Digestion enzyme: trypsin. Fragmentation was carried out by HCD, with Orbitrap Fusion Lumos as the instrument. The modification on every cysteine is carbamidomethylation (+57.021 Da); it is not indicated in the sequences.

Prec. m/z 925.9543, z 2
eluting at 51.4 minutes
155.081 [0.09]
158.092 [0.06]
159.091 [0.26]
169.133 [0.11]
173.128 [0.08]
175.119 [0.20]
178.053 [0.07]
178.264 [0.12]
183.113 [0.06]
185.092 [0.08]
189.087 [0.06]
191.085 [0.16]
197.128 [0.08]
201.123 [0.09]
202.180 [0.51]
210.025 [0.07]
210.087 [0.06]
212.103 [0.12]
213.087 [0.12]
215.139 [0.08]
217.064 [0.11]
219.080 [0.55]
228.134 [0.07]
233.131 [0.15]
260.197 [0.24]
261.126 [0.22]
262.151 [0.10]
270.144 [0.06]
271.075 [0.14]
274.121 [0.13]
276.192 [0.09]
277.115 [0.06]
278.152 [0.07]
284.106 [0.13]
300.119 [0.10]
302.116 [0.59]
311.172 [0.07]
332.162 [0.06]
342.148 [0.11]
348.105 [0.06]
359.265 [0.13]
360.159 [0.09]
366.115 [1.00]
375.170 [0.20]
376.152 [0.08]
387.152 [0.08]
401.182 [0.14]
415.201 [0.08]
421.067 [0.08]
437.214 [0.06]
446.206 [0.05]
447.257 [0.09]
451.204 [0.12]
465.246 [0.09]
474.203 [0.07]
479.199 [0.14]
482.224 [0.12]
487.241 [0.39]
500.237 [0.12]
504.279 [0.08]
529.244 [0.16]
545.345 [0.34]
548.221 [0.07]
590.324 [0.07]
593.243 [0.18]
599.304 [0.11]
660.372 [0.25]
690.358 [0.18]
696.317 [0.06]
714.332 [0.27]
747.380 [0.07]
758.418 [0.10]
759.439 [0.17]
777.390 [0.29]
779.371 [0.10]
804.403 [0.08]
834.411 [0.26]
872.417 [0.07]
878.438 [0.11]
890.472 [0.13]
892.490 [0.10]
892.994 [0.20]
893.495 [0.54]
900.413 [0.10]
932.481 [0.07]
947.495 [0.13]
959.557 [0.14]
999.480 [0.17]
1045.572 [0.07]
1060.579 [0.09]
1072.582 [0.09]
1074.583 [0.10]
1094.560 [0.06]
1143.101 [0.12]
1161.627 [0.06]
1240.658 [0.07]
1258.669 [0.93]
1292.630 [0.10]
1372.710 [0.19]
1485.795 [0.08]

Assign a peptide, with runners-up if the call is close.
M[Oxidation]AM[Oxidation]LNPSDSIVDWVLK (confidence 99%)

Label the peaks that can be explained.
260.197 -> y2+; 359.265 -> y3+; 545.345 -> y4+; 660.372 -> y5+; 759.439 -> y6+; 959.557 -> y8+; 1074.583 -> y9+; 1258.669 -> y11+; 1372.710 -> y12+; 1485.795 -> y13+; 219.080 -> b2+; 366.115 -> b3+; 479.199 -> b4+; 593.243 -> b5+; 1240.658 -> y11-H2O+; 155.081 -> b2-CH4SO+; 302.116 -> b3-CH4SO+; 348.105 -> b3-H2O+; 415.201 -> b4-CH4SO+; 529.244 -> b5-CH4SO+; 191.085 -> a2+; 451.204 -> a4+; 300.119 -> internal-PSD; 332.162 -> internal-AM[Oxidation]L; 375.170 -> internal-M[Oxidation]LN; 387.152 -> internal-PSDS; 401.182 -> internal-VDW; 446.206 -> internal-AM[Oxidation]LN; 500.237 -> internal-PSDSI; 599.304 -> internal-PSDSIV; 159.091 -> imm. W

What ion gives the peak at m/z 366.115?
The ion b3+ gives the peak at m/z 366.115; it corresponds to the first 3 residues (MAM), charge 1+.

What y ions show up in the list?
y2, y3, y4, y5, y6, y8, y9, y11, y12 and y13.

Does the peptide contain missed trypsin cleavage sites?
There are none.